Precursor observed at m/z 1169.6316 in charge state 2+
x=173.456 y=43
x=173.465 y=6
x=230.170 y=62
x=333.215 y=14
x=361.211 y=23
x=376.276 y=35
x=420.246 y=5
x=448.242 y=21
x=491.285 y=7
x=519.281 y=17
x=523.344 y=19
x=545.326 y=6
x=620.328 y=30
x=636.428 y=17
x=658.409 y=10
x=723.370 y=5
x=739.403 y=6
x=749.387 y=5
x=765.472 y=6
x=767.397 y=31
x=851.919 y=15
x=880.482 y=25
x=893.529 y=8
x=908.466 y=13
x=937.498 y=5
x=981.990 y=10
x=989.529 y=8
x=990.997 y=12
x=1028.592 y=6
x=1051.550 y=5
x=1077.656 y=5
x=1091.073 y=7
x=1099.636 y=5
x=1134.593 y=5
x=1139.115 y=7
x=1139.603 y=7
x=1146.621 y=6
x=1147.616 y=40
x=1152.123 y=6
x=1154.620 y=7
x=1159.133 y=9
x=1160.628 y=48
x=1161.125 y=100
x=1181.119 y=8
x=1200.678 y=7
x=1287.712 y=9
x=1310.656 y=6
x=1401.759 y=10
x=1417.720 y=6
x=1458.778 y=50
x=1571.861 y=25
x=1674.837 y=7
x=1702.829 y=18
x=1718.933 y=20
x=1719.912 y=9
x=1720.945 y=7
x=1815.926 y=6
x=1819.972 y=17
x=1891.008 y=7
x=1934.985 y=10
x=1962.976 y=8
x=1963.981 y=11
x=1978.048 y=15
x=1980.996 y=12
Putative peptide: unidentified
Observed mass: 2337.249 Da

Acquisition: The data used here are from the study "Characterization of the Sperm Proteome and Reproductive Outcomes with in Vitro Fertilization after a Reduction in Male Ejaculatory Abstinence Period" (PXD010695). The sample comes from Homo sapiens. The sample: material: sperm from semen; clinical group: normal. Protease for the digest: trypsin. Instrument and fragmentation method: Orbitrap Fusion, HCD.